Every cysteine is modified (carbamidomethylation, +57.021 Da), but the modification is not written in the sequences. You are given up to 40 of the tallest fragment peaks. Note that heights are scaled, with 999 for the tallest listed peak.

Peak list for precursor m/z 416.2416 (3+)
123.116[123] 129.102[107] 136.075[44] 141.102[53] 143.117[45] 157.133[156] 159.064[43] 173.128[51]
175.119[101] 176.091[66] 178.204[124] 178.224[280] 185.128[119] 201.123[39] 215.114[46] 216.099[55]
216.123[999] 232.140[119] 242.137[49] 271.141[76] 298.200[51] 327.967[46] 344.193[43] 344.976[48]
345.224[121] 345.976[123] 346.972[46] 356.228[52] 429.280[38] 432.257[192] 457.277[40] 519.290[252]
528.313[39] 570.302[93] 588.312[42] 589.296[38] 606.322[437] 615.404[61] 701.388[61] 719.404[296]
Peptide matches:
1) LATK(gg)LSSSLGR - 99%
PTMs: a diglycine remnant of ubiquitin on K4
Mass error: -0.9 ppm
Bond coverage: 8 of 10
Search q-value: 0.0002
Source protein: Rhotekin (RTKN, Q9BST9)
Species: Homo sapiens
Residues whose order the peaks leave open: L1-A2, T3-K4
Annotated peaks:
mz,ion
157.133,a2
173.128,internal-LS-CO
175.119,y1
185.128,b2
201.123,internal-LS
215.114,y2-NH3
232.140,y2
344.193,internal-TK(gg)
345.224,y3
356.228,internal-K(gg)L
432.257,y4
457.277,internal-TK(gg)L
519.290,y5
528.313,b4
588.312,y6-H2O
589.296,y6-NH3
606.322,y6
701.388,y7-H2O
719.404,y7

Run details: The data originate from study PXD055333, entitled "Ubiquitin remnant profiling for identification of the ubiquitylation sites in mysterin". The specimen is from Homo sapiens. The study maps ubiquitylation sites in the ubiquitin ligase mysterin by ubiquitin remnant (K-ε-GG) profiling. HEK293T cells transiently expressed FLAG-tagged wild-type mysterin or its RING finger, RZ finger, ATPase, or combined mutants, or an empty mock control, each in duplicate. Recorded for this sample: strain: HEK293T; material: cells; genotype: mysterin RING finger mutant (H4014N) overexpression; extract: K-ε-GG ubiquitin remnant peptide enrichment. Peptides were generated by digestion with trypsin. Run on Orbitrap Fusion Lumos, fragmented with HCD.